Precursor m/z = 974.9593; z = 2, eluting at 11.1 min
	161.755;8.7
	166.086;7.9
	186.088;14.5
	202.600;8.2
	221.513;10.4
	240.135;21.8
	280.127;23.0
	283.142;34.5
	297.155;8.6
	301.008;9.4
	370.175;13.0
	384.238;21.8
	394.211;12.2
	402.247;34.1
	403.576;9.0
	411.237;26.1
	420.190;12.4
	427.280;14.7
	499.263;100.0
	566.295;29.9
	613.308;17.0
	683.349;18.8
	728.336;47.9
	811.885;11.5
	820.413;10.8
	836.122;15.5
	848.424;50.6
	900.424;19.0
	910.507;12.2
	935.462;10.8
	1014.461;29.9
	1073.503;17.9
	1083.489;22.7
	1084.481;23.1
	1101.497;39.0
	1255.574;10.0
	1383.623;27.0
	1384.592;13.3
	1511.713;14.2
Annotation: 166.086 [y(1)], 566.295 [y(5)], 848.424 [y(8)], 935.462 [y(9)], 384.238 [b(4)], 499.263 [b(5)], 613.308 [b(6)], 728.336 [b(7)], 900.424 [b(9)], 1014.461 [b(10)], 1101.497 [b(11)], 1255.574 [b(13)], 1383.623 [b(14)], 1511.713 [b(15)], 420.190 [y(4)-H2O], 1083.489 [b(11)-H2O], 1084.481 [b(11)-NH3], 811.885 [b(16)-NH3++], 1073.503 [a(11)], 186.088 [internal-AN], 283.142 [internal-PGQ], 370.175 [internal-ANSP], 411.237 [internal-PGQK]
Suggested sequence: VGARN[Deamidated]NDTANSPGQKQGSF 60% or VGARNN[Deamidated]DTANSPGQKQGSF 40%
These differ only in where the modification sits.
From protein: Putative Vitamin B12 transporter BtuB (NITMOv2_1830, A0A0K2GBC1); Protein's organism: Nitrospira moscoviensis; Measured neutral mass: 1947.904 Da

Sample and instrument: The biological source of the sample is Nitrospira moscoviensis. The sample: strain: M-1; genome: NZ_CP011801.1; material: cells; medium: NOB mineral salts medium with nitrite; setting: membrane bioreactor, steady state; extract: membrane protein fraction (DDM solubilised). The protease used was chymotrypsin. The instrument used was Q Exactive.